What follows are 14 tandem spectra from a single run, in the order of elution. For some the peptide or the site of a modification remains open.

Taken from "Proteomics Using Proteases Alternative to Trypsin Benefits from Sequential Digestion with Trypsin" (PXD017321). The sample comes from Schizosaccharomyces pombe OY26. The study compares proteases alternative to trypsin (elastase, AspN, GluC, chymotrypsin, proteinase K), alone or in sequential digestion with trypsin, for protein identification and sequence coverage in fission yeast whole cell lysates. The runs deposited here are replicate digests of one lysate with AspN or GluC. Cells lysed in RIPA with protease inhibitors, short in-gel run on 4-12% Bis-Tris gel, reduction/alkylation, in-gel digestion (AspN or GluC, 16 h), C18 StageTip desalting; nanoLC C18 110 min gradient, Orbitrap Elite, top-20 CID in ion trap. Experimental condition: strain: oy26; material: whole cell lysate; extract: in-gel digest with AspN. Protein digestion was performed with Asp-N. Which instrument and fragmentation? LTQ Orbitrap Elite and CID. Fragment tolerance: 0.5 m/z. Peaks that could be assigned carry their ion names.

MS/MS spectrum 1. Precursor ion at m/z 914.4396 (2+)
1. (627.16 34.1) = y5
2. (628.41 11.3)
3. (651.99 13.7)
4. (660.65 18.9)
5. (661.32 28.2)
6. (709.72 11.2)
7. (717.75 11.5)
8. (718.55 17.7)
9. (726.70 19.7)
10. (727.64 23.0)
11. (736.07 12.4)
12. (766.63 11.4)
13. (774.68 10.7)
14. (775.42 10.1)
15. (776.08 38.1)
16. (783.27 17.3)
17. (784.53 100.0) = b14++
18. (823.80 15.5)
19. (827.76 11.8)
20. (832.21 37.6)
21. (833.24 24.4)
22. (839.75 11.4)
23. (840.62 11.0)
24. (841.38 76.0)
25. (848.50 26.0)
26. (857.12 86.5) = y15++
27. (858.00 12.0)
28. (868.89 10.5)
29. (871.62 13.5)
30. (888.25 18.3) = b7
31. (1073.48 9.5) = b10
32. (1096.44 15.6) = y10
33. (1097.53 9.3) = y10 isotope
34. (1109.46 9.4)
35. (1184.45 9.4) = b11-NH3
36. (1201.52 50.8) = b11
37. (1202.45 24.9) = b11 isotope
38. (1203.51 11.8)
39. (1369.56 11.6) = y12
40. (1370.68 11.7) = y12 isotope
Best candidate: DSQKC(+57.02)IRAGGKHNDLE 0.99
Modified residues: carbamidomethylation on C5
Chemical formula: C73H122N26O27S
Theoretical neutral mass: 1826.8693 Da
Bonds covered: 7 of 15
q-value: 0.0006
Source protein: Alanine--tRNA ligase (ala1, O13914)

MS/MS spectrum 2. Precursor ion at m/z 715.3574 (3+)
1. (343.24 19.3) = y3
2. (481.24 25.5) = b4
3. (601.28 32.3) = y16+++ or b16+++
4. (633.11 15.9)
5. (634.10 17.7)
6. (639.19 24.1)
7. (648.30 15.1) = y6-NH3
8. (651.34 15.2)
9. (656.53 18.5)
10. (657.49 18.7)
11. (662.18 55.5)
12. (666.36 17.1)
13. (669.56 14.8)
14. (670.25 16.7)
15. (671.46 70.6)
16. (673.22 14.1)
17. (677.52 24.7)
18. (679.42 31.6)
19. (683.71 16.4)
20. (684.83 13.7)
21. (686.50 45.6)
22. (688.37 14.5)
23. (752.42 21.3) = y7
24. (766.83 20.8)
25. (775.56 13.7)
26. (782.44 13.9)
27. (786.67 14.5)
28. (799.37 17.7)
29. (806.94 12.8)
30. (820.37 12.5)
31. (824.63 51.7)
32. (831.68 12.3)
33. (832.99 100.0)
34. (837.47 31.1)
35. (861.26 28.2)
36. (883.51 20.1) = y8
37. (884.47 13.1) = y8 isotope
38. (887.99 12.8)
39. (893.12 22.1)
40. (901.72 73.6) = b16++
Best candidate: DDLHPKANIEKMSQGHPLN 0.90
Modified residues: none
Chemical formula: C91H146N28O30S
Theoretical neutral mass: 2143.0480 Da
Bonds covered: 4 of 18
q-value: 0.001
Source protein: Probable gluconokinase (SPAC4G9.12, Q10242)

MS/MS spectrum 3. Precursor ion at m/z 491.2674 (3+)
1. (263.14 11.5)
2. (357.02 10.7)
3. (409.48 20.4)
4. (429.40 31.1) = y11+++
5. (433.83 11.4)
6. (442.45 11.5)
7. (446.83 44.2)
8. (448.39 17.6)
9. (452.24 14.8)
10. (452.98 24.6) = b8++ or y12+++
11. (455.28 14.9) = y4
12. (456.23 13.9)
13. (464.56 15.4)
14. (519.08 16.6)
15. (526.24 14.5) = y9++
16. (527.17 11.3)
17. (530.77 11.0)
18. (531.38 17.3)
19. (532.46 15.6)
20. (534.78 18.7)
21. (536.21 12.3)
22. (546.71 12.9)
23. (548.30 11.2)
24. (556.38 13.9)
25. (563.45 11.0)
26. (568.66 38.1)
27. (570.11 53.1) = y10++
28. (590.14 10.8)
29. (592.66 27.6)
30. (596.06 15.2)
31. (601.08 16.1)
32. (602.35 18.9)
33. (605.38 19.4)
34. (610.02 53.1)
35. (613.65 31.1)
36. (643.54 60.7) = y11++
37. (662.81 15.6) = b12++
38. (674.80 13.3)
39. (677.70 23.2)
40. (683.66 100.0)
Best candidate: DAFSKNLKLGIHE 0.90; AFSKNLKLGIHED 0.05
Different peptides fit this precursor.
Modified residues: none
Chemical formula: C66H106N18O20
Theoretical neutral mass: 1470.7831 Da
Bonds covered: 5 of 12
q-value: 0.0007
Source protein: Heat shock protein 90 homolog (swo1, P41887)

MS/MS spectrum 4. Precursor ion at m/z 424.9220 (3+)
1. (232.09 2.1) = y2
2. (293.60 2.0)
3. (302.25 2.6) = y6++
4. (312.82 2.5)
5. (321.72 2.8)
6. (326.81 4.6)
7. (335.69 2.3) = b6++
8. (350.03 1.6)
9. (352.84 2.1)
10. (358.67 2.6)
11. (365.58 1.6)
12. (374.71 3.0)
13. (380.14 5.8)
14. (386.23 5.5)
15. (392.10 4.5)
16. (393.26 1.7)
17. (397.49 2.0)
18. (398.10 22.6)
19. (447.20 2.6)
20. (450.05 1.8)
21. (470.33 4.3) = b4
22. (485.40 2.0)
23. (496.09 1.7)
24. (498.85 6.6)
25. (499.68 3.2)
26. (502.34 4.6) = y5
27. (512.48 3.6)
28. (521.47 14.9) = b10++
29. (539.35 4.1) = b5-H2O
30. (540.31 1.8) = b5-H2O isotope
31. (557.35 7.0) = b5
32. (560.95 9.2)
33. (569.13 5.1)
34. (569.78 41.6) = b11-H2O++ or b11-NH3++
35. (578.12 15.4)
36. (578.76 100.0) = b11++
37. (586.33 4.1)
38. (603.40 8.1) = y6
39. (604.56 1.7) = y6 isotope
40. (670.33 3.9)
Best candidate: DKLLSLTKAANV 0.99
Modified residues: none
Chemical formula: C56H101N15O18
Theoretical neutral mass: 1271.7449 Da
Bonds covered: 6 of 11
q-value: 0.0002

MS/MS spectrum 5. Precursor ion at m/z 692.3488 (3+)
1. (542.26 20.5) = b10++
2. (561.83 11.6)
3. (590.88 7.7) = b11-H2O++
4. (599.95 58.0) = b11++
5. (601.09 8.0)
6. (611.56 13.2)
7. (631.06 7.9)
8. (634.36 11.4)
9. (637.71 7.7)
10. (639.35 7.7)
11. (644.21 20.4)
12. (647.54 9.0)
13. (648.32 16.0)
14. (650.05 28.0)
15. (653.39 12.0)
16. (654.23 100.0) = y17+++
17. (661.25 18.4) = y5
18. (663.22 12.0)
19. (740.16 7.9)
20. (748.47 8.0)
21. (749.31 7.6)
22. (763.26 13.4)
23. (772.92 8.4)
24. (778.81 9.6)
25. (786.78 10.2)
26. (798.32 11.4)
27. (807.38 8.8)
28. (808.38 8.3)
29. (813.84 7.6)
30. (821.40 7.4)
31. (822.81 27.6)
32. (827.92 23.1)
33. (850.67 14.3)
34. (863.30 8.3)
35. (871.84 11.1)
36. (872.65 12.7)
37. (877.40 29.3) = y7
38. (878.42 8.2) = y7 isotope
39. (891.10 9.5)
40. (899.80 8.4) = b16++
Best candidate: DSIVGERGRLDSELRNMQ 0.90
Modified residues: none
Chemical formula: C83H143N29O31S
Theoretical neutral mass: 2074.0225 Da
Bonds covered: 5 of 17
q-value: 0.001
Source protein: Keratin, type II cytoskeletal 5 (KRT5, P13647)

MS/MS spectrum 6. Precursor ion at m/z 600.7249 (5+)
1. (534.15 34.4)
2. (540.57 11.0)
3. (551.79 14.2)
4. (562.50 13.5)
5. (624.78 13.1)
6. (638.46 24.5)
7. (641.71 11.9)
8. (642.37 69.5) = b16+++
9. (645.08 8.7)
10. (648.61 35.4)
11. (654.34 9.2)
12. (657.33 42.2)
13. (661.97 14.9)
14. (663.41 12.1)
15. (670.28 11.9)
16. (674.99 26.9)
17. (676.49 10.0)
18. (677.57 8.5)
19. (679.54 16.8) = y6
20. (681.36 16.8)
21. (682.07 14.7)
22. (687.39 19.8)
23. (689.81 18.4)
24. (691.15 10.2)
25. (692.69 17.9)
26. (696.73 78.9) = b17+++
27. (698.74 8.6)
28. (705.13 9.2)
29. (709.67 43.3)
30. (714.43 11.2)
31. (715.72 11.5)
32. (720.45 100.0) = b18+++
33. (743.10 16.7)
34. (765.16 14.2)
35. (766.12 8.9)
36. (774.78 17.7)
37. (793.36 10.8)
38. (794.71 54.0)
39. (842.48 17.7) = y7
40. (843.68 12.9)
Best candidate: DKILKERIEARNTLENYAYSLKGQF 0.90
Modified residues: none
Chemical formula: C134H215N37O41
Theoretical neutral mass: 2998.5876 Da
Bonds covered: 4 of 24
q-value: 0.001
Source protein: Endoplasmic reticulum chaperone BiP (bip1, P36604)

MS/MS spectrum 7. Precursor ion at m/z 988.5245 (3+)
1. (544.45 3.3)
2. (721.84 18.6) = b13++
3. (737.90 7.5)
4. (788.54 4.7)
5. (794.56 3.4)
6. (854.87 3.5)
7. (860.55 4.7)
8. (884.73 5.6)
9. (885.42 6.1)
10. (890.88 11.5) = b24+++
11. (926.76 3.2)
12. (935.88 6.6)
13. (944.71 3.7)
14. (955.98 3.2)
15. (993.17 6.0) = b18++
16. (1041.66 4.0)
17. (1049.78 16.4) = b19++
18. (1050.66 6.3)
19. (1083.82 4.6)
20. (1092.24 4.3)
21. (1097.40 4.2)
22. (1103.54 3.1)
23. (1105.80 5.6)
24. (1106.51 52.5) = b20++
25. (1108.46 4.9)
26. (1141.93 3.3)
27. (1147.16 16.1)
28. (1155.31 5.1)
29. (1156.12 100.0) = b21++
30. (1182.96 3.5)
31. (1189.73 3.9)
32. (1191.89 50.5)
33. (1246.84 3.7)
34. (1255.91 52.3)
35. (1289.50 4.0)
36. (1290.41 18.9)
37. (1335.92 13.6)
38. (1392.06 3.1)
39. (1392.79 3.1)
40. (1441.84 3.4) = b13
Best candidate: (+42.01)-SALNKIVKRSSSQPTETDLLVAQC(+57.02)LY 0.90
Modified residues: acetylation on the N-terminus and carbamidomethylation on C24
Chemical formula: C128H215N35O43S
Theoretical neutral mass: 2962.5434 Da
Bonds covered: 6 of 25
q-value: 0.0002
Source protein: Small ribosomal subunit protein eS7 (rps7, Q10101)

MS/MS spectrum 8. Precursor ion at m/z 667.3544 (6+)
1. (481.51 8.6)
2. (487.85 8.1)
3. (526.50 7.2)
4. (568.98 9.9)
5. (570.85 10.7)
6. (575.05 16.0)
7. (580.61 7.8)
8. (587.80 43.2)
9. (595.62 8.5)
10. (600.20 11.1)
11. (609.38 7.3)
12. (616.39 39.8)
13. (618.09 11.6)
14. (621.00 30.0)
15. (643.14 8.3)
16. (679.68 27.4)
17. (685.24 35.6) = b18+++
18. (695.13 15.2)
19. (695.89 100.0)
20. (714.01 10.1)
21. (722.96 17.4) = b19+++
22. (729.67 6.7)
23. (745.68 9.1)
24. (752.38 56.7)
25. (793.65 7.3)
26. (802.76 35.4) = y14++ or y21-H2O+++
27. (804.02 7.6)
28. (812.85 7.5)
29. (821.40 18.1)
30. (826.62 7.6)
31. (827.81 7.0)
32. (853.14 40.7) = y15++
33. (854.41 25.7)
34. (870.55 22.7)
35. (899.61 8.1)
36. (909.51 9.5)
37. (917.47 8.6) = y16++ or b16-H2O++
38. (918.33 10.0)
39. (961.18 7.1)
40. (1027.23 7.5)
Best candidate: DFAKKLEAKSQLESYISNIETTISEPNVMMKLKRG 0.90
Modified residues: none
Chemical formula: C175H292N46O56S2
Theoretical neutral mass: 3998.0857 Da
Bonds covered: 3 of 34
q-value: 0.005
Source protein: Ribosome-associated molecular chaperone sks2 (sks2, Q10284)

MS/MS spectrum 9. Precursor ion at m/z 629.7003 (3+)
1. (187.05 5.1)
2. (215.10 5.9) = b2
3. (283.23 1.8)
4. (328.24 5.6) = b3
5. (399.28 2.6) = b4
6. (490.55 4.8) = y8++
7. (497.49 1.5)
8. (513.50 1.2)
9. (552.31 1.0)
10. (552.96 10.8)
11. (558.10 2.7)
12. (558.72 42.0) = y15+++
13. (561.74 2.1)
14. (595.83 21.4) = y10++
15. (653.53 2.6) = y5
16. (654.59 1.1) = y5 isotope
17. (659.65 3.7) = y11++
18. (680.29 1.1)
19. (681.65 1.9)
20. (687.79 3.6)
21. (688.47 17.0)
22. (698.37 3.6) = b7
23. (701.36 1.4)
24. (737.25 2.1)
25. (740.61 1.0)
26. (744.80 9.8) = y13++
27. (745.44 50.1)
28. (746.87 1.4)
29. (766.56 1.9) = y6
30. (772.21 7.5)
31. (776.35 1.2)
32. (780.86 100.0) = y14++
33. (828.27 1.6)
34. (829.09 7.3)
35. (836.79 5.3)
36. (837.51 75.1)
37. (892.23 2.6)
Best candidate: DVIANGQPLGRIVFKLF 0.99
Modified residues: none
Chemical formula: C89H143N23O22
Theoretical neutral mass: 1886.0778 Da
Bonds covered: 8 of 16
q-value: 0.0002
Source protein: Peptidyl-prolyl cis-trans isomerase (ppi1, P18253)

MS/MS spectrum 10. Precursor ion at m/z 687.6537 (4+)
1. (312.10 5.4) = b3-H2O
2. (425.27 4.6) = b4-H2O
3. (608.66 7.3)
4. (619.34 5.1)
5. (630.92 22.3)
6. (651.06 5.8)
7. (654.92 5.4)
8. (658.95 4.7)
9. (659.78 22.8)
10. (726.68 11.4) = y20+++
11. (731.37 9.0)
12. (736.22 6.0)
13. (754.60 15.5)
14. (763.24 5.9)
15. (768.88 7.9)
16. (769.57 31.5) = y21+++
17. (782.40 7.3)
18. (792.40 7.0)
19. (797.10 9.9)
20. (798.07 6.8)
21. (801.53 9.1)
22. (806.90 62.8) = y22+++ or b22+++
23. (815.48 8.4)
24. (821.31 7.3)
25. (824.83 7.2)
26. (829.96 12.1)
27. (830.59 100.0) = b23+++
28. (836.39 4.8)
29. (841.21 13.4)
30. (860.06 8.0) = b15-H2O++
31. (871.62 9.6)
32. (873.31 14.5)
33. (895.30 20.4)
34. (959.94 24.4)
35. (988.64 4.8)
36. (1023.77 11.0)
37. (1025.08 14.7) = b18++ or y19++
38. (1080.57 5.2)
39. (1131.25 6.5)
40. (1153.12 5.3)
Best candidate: DITLKEPESIVRHAFGRVIAALAKL 0.90
Modified residues: none
Chemical formula: C125H211N35O34
Theoretical neutral mass: 2746.5858 Da
Bonds covered: 3 of 24
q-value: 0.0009
Source protein: Probable importin subunit beta-4 (kap123, O60100)

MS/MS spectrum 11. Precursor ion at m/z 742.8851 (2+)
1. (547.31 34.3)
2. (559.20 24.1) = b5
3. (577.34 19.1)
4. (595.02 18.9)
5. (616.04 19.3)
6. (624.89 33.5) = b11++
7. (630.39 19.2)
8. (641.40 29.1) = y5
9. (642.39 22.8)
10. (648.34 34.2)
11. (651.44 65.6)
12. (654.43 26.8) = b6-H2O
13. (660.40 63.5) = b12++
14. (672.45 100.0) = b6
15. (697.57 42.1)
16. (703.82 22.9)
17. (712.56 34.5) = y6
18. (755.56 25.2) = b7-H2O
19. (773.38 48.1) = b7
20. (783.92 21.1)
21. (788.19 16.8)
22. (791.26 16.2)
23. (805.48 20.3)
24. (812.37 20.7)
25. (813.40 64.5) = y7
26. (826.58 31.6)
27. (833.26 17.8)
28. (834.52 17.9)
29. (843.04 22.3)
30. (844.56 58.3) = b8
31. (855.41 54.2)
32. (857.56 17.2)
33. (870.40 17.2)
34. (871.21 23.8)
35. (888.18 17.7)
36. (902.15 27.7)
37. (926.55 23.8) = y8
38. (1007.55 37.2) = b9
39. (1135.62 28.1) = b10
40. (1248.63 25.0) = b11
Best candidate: DDKSLLTAYQLAF 0.99
Modified residues: none
Chemical formula: C68H105N15O22
Theoretical neutral mass: 1483.7559 Da
Bonds covered: 8 of 12
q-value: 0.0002
Source protein: 26S proteasome regulatory subunit rpn2 (rpn2, O74762)

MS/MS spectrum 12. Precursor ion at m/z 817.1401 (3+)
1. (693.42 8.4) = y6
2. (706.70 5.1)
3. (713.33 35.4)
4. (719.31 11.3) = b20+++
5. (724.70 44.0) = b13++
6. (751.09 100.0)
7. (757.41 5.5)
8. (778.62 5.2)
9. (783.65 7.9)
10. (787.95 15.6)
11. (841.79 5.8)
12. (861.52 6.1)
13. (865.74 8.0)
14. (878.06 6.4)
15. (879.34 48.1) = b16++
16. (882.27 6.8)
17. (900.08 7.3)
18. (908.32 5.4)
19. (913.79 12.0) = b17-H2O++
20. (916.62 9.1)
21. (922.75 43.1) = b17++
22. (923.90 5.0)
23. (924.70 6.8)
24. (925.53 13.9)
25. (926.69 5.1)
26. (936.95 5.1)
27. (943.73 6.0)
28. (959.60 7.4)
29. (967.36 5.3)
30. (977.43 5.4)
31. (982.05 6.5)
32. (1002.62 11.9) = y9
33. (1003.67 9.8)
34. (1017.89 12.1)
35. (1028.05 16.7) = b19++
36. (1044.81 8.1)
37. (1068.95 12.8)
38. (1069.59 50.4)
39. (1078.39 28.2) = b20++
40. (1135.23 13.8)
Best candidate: DITIHPTLSRSLIPVISPITIY 0.90
Modified residues: none
Chemical formula: C114H189N27O32
Theoretical neutral mass: 2448.3992 Da
Bonds covered: 5 of 21
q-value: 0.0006
Source protein: UBP9-binding protein bun62 (bun62, Q10437)

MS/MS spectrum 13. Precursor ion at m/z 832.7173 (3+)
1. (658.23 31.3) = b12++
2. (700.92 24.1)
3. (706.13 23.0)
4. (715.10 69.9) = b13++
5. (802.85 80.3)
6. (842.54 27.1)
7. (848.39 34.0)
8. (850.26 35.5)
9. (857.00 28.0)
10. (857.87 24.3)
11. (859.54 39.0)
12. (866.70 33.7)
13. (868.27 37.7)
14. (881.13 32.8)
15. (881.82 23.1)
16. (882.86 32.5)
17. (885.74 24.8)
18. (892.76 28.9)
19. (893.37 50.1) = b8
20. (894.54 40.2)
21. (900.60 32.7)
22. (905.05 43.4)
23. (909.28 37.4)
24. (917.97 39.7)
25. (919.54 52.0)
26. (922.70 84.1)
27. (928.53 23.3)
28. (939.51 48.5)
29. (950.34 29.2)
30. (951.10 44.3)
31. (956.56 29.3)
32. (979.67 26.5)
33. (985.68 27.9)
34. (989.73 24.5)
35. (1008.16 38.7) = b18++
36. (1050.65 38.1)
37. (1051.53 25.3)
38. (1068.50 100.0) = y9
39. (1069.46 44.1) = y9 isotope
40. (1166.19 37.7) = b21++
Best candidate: DVSC(+57.02)DTTNPNNPIPIYNVNTTF 0.60

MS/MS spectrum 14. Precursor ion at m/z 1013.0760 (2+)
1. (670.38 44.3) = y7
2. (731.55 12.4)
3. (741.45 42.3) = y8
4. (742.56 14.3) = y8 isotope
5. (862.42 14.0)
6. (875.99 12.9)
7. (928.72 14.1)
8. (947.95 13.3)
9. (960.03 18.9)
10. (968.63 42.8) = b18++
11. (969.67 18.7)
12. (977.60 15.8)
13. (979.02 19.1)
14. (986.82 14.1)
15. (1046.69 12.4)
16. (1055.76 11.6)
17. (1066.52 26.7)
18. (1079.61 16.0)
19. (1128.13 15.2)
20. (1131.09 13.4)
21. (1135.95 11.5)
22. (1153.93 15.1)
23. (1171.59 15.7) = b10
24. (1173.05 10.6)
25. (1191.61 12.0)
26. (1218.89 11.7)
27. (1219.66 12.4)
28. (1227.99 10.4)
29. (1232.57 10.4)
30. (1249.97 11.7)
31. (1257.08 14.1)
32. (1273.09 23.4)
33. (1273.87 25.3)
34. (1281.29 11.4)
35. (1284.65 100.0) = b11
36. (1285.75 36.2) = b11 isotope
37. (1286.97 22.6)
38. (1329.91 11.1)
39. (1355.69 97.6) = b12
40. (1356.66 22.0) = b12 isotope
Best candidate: DLRVIESLNMIAPGTLLVA 0.90
Modified residues: none
Chemical formula: C90H157N23O27S
Theoretical neutral mass: 2024.1340 Da
Bonds covered: 4 of 18
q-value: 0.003
Source protein: Probable catechol O-methyltransferase 1 (SPBC119.03, O42898)